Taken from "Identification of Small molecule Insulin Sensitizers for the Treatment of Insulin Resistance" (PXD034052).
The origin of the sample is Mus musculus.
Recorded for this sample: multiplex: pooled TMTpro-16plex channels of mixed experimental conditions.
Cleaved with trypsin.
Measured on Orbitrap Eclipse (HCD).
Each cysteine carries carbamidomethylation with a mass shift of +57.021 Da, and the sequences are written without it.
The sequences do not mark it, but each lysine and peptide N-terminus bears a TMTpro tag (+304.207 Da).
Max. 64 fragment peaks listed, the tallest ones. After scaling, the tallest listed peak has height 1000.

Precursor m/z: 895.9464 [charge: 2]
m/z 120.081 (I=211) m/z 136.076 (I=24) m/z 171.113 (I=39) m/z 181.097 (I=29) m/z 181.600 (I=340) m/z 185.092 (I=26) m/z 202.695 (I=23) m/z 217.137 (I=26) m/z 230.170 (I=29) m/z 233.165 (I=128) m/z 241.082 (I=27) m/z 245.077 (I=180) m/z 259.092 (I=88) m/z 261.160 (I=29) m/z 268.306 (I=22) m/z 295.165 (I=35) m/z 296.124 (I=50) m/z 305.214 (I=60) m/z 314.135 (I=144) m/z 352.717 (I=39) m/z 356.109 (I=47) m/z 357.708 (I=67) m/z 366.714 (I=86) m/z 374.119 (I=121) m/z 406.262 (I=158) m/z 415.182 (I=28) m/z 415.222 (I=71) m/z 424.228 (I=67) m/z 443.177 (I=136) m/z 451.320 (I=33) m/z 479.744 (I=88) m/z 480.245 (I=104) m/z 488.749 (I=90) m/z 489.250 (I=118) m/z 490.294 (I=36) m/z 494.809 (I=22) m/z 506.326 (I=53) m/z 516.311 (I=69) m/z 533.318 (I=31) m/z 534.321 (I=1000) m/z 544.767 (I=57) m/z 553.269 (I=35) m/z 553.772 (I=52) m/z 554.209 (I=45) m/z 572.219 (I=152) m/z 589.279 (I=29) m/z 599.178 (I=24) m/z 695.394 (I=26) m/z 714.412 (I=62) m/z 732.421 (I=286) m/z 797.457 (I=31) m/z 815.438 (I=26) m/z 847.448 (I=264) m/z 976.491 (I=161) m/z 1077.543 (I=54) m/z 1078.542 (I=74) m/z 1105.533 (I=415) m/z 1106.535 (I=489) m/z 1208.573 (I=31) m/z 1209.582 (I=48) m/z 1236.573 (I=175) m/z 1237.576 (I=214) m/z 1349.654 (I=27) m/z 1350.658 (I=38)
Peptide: TQPTDEEMLFIY
Assignment confidence: 99%
Modifications: only the fixed ones | Chemical formula: C75[13C]7H124N14[15N]2O26S | Matched intensity: 73% | Bond coverage: 9 of 11 | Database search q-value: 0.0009 | From protein: Acyl-CoA-binding protein (Dbi, P31786) | Position in protein: 18-29 | Protein's organism: Mus musculus | Observed mass: 1789.878 Da | Specificity: one end was not made by the enzyme | Residues whose order the peaks leave open: P3-T4, I11-Y12
Annotated peaks: imm. F 120.081; imm. Y 136.076; internal-LF-CO 233.165; internal-EE-H2O 241.082; internal-DE 245.077; internal-EE 259.092; internal-LF 261.160; y2 295.165; internal-PTD-H2O 296.124; cleaved tag 305.214; internal-PTD 314.135; internal-DEE-H2O 356.109; internal-DEE 374.119; b1 406.262; internal-PTDE 443.177; a2 506.326; b2-H2O 516.311; b2 534.321; internal-PTDEE 572.219; b4-H2O 714.412; b4 732.421; b5 847.448; b6 976.491; a7 1077.543; b7 1105.533; b7 13C 1106.535; a8 1208.573; b8 1236.573; b8 13C 1237.576; b9 1349.654; b9 13C 1350.658